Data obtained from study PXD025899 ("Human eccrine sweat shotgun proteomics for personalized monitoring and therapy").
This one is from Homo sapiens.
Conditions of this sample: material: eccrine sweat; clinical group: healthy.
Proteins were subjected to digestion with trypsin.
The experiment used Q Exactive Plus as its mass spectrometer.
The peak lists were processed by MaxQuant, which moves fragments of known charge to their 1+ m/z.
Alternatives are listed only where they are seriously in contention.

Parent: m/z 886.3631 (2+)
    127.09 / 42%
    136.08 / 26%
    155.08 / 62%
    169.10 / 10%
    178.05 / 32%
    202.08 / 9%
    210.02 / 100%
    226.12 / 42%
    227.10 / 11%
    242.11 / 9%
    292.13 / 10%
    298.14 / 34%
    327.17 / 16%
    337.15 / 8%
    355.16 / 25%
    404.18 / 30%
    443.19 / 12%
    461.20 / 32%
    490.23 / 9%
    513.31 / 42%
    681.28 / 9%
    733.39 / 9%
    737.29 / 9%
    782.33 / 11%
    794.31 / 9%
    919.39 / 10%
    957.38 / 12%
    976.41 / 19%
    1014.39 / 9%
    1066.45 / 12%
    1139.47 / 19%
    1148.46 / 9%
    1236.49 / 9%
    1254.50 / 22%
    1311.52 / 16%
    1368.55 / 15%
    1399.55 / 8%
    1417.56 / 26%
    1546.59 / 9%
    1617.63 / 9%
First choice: SRC[+57.0215]NTSSGSESENSNR 0.90
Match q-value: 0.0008
Protein: Band 4.1-like protein 4A (EPB41L4A, Q9HCS5)
Protein positions: 478-493
Taxon: Homo sapiens
Measured neutral mass: 1770.712 Da
Order not fixed by the main ion series: S1-C3, T5-S6, S7-E12, N13-R16
Peak annotations:
    127.09 / 42% = none
    136.08 / 26% = none
    155.08 / 62% = none
    169.10 / 10% = none
    178.05 / 32% = none
    202.08 / 9% = none
    210.02 / 100% = none
    226.12 / 42% = none
    227.10 / 11% = none
    242.11 / 9% = none
    292.13 / 10% = none
    298.14 / 34% = none
    327.17 / 16% = none
    337.15 / 8% = none
    355.16 / 25% = none
    404.18 / 30% = none
    443.19 / 12% = none
    461.20 / 32% = none
    490.23 / 9% = y4
    513.31 / 42% = none
    681.28 / 9% = none
    733.39 / 9% = none
    737.29 / 9% = none
    782.33 / 11% = none
    794.31 / 9% = none
    919.39 / 10% = none
    957.38 / 12% = none
    976.41 / 19% = none
    1014.39 / 9% = none
    1066.45 / 12% = y10
    1139.47 / 19% = none
    1148.46 / 9% = none
    1236.49 / 9% = y12-18
    1254.50 / 22% = y12
    1311.52 / 16% = none
    1368.55 / 15% = y13
    1399.55 / 8% = none
    1417.56 / 26% = none
    1546.59 / 9% = none
    1617.63 / 9% = none